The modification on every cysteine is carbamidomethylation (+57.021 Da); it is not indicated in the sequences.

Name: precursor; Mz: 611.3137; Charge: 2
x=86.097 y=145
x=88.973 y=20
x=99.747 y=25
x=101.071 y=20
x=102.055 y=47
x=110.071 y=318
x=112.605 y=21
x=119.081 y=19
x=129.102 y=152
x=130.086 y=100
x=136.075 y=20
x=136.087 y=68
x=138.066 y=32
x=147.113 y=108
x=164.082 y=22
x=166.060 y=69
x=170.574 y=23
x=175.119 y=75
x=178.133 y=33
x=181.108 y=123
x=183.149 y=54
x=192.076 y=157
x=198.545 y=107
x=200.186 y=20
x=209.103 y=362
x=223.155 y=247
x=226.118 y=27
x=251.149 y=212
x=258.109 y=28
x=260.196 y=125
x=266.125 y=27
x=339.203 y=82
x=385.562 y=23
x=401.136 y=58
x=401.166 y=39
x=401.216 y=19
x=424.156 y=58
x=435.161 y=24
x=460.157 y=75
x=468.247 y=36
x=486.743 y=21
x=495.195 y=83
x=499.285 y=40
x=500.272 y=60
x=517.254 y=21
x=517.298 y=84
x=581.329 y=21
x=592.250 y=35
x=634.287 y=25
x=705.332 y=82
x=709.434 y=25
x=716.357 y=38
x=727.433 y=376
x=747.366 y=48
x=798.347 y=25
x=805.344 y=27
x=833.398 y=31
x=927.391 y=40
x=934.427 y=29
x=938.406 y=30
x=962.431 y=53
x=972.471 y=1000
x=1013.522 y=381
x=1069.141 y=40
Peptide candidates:
1. AHGNDPIQELK (near certain)
Modified residues: none; Molecular formula: C52H84N16O18; Monoisotopic mass: 1220.6149 Da; Precursor error: -1.7 ppm; Intensity explained: 51%; Cleavages seen: 8 of 10; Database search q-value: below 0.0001; Observed mass: 1220.613 Da; Stretches of unproven order: A1-H2, N4-D5
Fragment annotation:
Imm-L/I: 86.10
Imm-Q: 101.07
Imm-E: 102.06
Imm-H: 110.07
y1-H2O: 129.10
y1-NH3: 130.09
y1: 147.11
a2: 181.11
b2: 209.10
int(QE): 258.11
y2: 260.20
b3: 266.13
int(PIQ): 339.20
int(HGND): 424.16
int(PIQE): 468.25
b5: 495.20
y4-H2O: 499.29
y4-NH3: 500.27
y4: 517.30
int(PIQEL): 581.33
b6: 592.25
b7: 705.33
y6: 727.43
b8: 833.40
b9: 962.43
y9: 1013.52

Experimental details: Sample from Schistosoma mansoni. Sample details: material: esophageal fragment of adult worm; time: adult, 45 days after mouse infection. Proteins were proteolysed with trypsin. The mass spectrometer used for acquisition was Q Exactive HF.